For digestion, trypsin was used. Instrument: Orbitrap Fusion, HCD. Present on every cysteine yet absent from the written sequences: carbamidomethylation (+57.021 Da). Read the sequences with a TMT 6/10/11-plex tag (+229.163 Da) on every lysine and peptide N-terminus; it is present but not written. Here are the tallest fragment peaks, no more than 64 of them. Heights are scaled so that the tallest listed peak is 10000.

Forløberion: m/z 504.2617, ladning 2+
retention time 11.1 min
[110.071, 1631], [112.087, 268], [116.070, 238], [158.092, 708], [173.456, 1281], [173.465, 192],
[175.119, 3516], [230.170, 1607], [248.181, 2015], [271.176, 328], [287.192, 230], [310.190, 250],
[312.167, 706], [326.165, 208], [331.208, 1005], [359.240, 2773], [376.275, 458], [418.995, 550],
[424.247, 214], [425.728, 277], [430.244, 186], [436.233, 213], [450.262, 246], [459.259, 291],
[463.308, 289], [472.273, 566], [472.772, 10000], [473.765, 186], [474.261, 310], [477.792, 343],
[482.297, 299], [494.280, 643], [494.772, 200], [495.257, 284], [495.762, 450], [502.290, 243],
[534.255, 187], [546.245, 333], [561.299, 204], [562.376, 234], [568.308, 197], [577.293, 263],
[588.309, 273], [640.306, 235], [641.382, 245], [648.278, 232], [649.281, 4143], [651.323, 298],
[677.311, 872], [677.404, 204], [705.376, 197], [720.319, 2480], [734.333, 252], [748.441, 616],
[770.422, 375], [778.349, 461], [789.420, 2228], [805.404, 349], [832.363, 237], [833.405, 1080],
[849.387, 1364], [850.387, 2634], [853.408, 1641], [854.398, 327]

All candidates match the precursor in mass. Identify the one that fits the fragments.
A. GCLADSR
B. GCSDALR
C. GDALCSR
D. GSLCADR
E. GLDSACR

(B)

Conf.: 98%
Annotation:
112.087 immonium R-NH3
158.092 y1-NH3
175.119 y1
230.170 intact tag
271.176 y2-NH3
287.192 b1
359.240 y3
495.257 prec-H2O 2+
534.255 b3
561.299 y5
649.281 b4
720.319 b5
805.404 a6
833.405 b6